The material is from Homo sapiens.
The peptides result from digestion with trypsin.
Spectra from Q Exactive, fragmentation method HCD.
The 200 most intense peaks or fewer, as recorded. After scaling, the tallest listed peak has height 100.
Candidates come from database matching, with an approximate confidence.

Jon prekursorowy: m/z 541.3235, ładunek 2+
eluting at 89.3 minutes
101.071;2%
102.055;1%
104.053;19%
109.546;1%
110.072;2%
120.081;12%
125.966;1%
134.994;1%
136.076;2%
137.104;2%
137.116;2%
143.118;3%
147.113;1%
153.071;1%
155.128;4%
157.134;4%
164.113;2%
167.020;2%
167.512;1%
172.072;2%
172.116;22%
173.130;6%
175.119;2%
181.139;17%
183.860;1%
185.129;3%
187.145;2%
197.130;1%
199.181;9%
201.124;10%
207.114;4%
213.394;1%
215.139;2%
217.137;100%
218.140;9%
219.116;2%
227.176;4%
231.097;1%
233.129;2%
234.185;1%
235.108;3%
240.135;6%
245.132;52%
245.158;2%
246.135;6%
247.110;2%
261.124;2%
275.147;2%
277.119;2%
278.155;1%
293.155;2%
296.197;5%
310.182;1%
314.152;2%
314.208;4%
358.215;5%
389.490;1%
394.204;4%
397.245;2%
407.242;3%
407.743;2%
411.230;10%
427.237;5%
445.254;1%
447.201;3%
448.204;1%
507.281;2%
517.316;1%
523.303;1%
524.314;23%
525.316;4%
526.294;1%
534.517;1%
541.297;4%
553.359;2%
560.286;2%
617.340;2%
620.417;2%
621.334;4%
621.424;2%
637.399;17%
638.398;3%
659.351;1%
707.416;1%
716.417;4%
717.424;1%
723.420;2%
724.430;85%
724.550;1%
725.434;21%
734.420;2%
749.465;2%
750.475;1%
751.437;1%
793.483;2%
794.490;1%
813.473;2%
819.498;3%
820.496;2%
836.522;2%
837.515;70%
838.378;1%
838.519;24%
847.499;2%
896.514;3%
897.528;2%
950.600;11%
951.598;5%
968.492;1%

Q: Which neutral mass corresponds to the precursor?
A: Using (m/z − 1.00728) × 2, the mass is 1080.632 Da.

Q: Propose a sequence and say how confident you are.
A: MLISILTER(+6) - firm

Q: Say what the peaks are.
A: 181.139 -> y1+, 310.182 -> y2+, 411.230 -> y3+, 524.314 -> y4+, 637.399 -> y5+, 724.430 -> y6+, 837.515 -> y7+, 950.600 -> y8+, 245.132 -> b2+, 358.215 -> b3+, 164.113 -> y1-NH3+, 293.155 -> y2-NH3+, 394.204 -> y3-NH3+, 819.498 -> y7-H2O+, 427.237 -> b4-H2O+, 217.137 -> a2+, 173.130 -> int IS-CO, 187.145 -> int LT-CO, 197.130 -> int LT-H2O, 199.181 -> int LI-CO, 201.124 -> int IS, 215.139 -> int LT, 227.176 -> int LI, 231.097 -> int TE, 296.197 -> int LIS-H2O, 314.208 -> int LIS, 102.055 -> imm. E, 104.053 -> imm. M, 218.140 -> a2+ isotope, 246.135 -> b2+ isotope, 525.316 -> y4+ isotope, 638.398 -> y5+ isotope, 725.434 -> y6+ isotope, 820.496 -> y7-H2O+ isotope, 838.519 -> y7+ isotope, 951.598 -> y8+ isotope

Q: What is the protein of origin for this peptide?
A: Annexin A3 (ANXA3, P12429), residues 40 to 48.